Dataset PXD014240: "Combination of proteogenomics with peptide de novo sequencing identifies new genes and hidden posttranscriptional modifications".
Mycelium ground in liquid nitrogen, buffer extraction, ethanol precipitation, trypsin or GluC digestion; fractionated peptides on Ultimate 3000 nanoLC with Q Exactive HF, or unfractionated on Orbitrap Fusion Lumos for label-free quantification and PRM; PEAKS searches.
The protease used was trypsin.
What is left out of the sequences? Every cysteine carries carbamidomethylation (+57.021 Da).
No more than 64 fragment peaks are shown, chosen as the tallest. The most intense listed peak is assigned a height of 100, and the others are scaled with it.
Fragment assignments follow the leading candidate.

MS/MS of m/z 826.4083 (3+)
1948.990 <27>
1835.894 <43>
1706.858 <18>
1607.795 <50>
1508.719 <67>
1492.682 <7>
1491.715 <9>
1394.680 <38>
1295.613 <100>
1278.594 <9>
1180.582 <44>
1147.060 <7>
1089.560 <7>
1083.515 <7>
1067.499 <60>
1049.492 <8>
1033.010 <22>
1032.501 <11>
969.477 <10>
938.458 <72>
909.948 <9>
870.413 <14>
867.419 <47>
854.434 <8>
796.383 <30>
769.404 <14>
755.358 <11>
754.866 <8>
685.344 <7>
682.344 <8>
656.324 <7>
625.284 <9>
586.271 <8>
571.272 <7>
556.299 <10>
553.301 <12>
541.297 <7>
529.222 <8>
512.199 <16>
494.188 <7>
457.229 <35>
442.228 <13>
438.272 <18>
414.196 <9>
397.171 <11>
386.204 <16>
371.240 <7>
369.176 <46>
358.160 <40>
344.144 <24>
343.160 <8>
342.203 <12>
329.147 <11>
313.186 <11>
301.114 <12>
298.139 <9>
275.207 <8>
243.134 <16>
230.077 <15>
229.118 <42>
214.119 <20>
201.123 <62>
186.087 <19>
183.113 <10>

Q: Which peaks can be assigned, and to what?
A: {"275.207": "y2+", "438.272": "y3+", "553.301": "y4+", "682.344": "y5+", "796.383": "y6+", "867.419": "y7+", "938.458": "y8+", "1067.499": "y9+", "1180.582": "y10+", "1295.613": "y11+", "1394.680": "y12+", "1508.719": "y13+", "754.866": "y13++", "1607.795": "y14+", "1706.858": "y15+", "1835.894": "y16+", "1948.990": "y17+", "1032.501": "y18++", "186.087": "b2+", "301.114": "b3+", "414.196": "b4+", "529.222": "b5+", "870.413": "b8+", "969.477": "b9+", "1083.515": "b10+", "1049.492": "y9-H2O+", "1278.594": "y11-NH3+", "1491.715": "y13-NH3+", "909.948": "y16-NH3++", "397.171": "b4-NH3+", "512.199": "b5-NH3+", "625.284": "b6-NH3+", "386.204": "a4+", "201.123": "int. N(deam)L-CO", "214.119": "int. VN", "229.118": "int. N(deam)L", "230.077": "int. NN(deam)", "243.134": "int. IE", "313.186": "int. VVN", "329.147": "int. NVD", "342.203": "int. LDI", "343.160": "int. NN(deam)L", "344.144": "int. N(deam)LD", "358.160": "int. DIE", "442.228": "int. EVVN", "457.229": "int. N(deam)LDI", "1033.010": "y18++ isotope"}

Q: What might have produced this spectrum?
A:
#1 ANN(deam)LDIEVVNVDLEAANEDYKK: probable
#2 AN(deam)NLDIEVVNVDLEAANEDYKK: unlikely
Same sequence; the site is what is uncertain.

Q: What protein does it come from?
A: Uncharacterized protein (SMACR_02671, A0A8S9A356), residues 24 to 45.